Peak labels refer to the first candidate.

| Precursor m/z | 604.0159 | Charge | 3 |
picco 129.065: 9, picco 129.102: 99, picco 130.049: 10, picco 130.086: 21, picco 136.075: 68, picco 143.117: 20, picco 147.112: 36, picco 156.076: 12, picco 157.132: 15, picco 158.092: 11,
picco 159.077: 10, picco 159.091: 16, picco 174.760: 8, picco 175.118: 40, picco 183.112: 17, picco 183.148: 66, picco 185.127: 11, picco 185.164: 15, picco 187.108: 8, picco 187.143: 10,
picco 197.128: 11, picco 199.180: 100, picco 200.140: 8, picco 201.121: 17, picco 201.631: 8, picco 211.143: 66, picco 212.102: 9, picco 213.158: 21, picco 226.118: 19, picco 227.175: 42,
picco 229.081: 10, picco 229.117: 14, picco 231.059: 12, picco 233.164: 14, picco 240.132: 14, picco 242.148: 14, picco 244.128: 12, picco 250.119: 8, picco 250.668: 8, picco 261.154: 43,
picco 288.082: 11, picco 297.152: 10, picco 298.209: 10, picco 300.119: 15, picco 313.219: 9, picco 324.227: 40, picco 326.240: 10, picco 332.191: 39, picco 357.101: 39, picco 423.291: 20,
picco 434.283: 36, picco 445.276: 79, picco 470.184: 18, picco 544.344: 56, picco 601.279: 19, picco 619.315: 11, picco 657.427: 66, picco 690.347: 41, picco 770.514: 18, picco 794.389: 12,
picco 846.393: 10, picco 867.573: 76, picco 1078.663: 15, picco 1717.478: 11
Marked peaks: {"199.180": "a2", "129.102": "y1-H2O", "445.276": "y4", "867.573": "y8", "183.148": "PL-CO internal", "211.143": "PL internal", "657.427": "y6", "544.344": "y5", "261.154": "y2", "227.175": "b2", "324.227": "PLL internal", "332.191": "y3", "434.283": "y8^2", "147.112": "y1", "130.086": "y1-NH3", "213.158": "LV internal", "601.279": "b6", "770.514": "y7", "201.121": "SI internal", "183.112": "SI-H2O internal", "185.164": "LV-CO internal", "157.132": "LA-CO internal", "1078.663": "y11-H2O", "229.117": "LD internal", "242.148": "IGA internal", "231.059": "DD internal", "244.128": "y2-NH3", "288.082": "DDG internal", "185.127": "LA internal", "326.240": "LLV internal", "129.065": "GA internal"}
Best match: LLDDGSIGATPLLVLANK
Confidence in the match: very strong
Alternatives: none
Modifications: none | Matched intensity: 67% | Cleavages seen: 10 of 17 | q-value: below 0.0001 | Protein's organism: Phaeodactylum tricornutum | Measured neutral mass: 1809.026 Da | Residues the ladder does not order: D3-S6, I7-T10

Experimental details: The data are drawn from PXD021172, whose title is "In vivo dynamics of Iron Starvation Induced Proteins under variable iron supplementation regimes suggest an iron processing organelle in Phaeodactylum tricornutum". The sample originates from Phaeodactylum tricornutum. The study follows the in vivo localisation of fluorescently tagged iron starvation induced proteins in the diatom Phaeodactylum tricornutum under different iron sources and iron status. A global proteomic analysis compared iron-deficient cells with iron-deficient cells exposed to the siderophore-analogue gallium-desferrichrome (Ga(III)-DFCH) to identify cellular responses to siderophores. Experimental condition: material: cells. Protease used: trypsin. MS/MS acquired on Q Exactive Plus.